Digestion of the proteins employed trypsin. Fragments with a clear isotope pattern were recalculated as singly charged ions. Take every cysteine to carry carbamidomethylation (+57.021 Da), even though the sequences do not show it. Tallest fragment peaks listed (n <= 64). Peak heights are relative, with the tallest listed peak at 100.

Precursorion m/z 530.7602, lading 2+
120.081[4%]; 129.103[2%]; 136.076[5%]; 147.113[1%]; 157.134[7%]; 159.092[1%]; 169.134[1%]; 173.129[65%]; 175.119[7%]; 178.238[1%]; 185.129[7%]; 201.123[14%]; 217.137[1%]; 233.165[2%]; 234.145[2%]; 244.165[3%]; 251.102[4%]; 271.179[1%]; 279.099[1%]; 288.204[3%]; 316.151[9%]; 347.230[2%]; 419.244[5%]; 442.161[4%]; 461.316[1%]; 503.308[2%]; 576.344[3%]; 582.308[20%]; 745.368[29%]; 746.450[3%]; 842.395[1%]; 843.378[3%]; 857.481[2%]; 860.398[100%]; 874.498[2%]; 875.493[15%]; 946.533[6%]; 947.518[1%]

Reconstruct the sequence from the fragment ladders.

The precursor ion at m/z 530.7602 carries charge 2+, so its neutral mass is 1059.506 Da.

Take water plus a proton (19.018) as the start and read the y series from the C-terminus:
y1 175.119: +156.101 = R
y2 288.204: +113.085 = L/I
y3 419.244: +131.040 = M
y4 582.308: +163.064 = Y
y5 745.368: +163.060 = Y
y6 860.398: +115.030 = D
Last y -> MH+ (whole peptide): 200.12 = a gap that fits L/I + S, or T + V (order open)

The b-ion series, read from the N-terminus, with a start of 1.007 (one proton):
b2 201.123: +200.116 = a gap that fits L/I + S, or T + V (order open)
b3 316.151: +115.028 = D

From these steps alone: (200.116 Da)DYYMLR. L stands for leucine or isoleucine, which have the same mass.

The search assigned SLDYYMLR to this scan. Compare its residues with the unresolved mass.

SL accounts for the 200.116 gap (calc. 200.116).
The whole peptide comes to 1059.506 Da, against 1059.506 measured.

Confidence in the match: 99%
What each peak is: 136.076 (imm(Y)), 173.129 (a2), 175.119 (y1), 201.123 (b2), 251.102 (int. DY-CO), 271.179 (y2-NH3), 279.099 (int. DY), 288.204 (y2), 316.151 (b3), 419.244 (y3), 442.161 (int. DYY), 582.308 (y4), 745.368 (y5), 842.395 (y6-H2O), 843.378 (y6-NH3), 860.398 (y6)